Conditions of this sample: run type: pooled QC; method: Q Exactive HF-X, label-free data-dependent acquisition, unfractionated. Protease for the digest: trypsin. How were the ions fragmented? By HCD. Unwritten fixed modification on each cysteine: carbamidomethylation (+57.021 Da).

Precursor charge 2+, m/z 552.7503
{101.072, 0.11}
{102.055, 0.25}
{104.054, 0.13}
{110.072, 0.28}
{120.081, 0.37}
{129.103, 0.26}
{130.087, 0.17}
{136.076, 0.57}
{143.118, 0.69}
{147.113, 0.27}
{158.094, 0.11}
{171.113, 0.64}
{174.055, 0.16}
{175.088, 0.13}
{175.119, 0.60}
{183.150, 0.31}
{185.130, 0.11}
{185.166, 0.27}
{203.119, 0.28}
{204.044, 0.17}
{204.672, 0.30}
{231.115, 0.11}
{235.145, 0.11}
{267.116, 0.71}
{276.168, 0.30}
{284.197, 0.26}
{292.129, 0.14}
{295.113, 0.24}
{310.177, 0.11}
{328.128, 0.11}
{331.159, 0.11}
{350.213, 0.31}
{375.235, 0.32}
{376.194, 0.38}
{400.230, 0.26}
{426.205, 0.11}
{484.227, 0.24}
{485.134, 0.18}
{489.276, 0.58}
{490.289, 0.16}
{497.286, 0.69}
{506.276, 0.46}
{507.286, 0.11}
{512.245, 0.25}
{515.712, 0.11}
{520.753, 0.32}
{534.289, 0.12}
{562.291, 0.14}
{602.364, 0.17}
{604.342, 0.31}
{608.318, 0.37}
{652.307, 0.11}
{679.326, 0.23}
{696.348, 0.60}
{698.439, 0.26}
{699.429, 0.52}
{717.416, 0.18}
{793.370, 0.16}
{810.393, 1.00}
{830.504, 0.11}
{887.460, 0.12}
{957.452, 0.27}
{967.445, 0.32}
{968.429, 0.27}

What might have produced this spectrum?
M(ox)FNW(kyn)MVTR
Reliability: 0.90
Competing matches: none

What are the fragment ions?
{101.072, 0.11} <unknown>
{102.055, 0.25} <unknown>
{104.054, 0.13} <immonium M>
{110.072, 0.28} <unknown>
{120.081, 0.37} <immonium F>
{129.103, 0.26} <unknown>
{130.087, 0.17} <unknown>
{136.076, 0.57} <unknown>
{143.118, 0.69} <unknown>
{147.113, 0.27} <unknown>
{158.094, 0.11} <y1-NH3>
{171.113, 0.64} <unknown>
{174.055, 0.16} <unknown>
{175.088, 0.13} <unknown>
{175.119, 0.60} <y1>
{183.150, 0.31} <unknown>
{185.130, 0.11} <unknown>
{185.166, 0.27} <unknown>
{203.119, 0.28} <unknown>
{204.044, 0.17} <unknown>
{204.672, 0.30} <unknown>
{231.115, 0.11} <b2-CH4SO>
{235.145, 0.11} <unknown>
{267.116, 0.71} <a2>
{276.168, 0.30} <y2>
{284.197, 0.26} <unknown>
{292.129, 0.14} <unknown>
{295.113, 0.24} <b2>
{310.177, 0.11} <unknown>
{328.128, 0.11} <unknown>
{331.159, 0.11} <unknown>
{350.213, 0.31} <unknown>
{375.235, 0.32} <y3>
{376.194, 0.38} <unknown>
{400.230, 0.26} <unknown>
{426.205, 0.11} <unknown>
{484.227, 0.24} <unknown>
{485.134, 0.18} <unknown>
{489.276, 0.58} <unknown>
{490.289, 0.16} <unknown>
{497.286, 0.69} <unknown>
{506.276, 0.46} <y4>
{507.286, 0.11} <unknown>
{512.245, 0.25} <unknown>
{515.712, 0.11} <unknown>
{520.753, 0.32} <p-CH4SO^2+>
{534.289, 0.12} <unknown>
{562.291, 0.14} <unknown>
{602.364, 0.17} <unknown>
{604.342, 0.31} <unknown>
{608.318, 0.37} <unknown>
{652.307, 0.11} <unknown>
{679.326, 0.23} <y5-NH3>
{696.348, 0.60} <y5>
{698.439, 0.26} <unknown>
{699.429, 0.52} <unknown>
{717.416, 0.18} <unknown>
{793.370, 0.16} <y6-NH3>
{810.393, 1.00} <y6>
{830.504, 0.11} <unknown>
{887.460, 0.12} <unknown>
{957.452, 0.27} <y7>
{967.445, 0.32} <unknown>
{968.429, 0.27} <unknown>

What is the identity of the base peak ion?
mz=810.393; ion=y6; description=the last 6 residues (NWMVTR), charge 1+

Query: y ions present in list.
y1, y2, y3, y4, y5, y6 and y7.

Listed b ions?
b2.

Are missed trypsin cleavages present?
No missed cleavages.